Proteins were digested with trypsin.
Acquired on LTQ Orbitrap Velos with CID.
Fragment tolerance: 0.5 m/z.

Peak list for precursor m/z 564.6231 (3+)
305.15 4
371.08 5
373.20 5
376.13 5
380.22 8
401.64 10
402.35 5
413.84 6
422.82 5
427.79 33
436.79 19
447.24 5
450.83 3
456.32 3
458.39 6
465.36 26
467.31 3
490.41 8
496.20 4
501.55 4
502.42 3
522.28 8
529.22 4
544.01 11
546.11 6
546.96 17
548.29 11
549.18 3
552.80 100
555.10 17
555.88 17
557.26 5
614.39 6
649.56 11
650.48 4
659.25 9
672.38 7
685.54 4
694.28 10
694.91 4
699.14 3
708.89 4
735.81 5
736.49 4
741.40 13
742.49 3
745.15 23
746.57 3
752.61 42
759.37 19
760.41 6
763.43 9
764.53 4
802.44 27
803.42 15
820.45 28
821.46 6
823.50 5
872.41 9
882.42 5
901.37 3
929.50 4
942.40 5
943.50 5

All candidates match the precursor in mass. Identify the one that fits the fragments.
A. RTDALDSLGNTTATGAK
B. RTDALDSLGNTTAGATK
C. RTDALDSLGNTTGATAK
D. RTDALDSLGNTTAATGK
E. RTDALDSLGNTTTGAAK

Select D (RTDALDSLGNTTAATGK). Count the b and y ions that match: 19 for A, 18 for B, 16 for C, 21 for D and 16 for E.

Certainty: 0.99
Assignments:
  305.15 y(3)+
  373.20 b(3)+
  427.79 b(8)-H2O++
  436.79 b(8)++
  447.24 y(5)+
  465.36 b(9)++
  467.31 y(10)++
  522.28 b(10)++
  548.29 y(6)+
  549.18 y(6)+ iso1
  557.26 b(5)+
  659.25 b(13)++
  672.38 b(6)+
  694.28 b(14)++
  741.40 b(7)-H2O+
  742.49 b(7)-H2O+ iso1
  745.15 b(15)++
  759.37 b(7)+
  760.41 b(7)+ iso1
  763.43 y(8)+
  764.53 y(8)+ iso1
  802.44 y(9)-H2O+
  803.42 y(9)-H2O+ iso1
  820.45 y(9)+
  821.46 y(9)+ iso1
  872.41 b(8)+
  929.50 b(9)+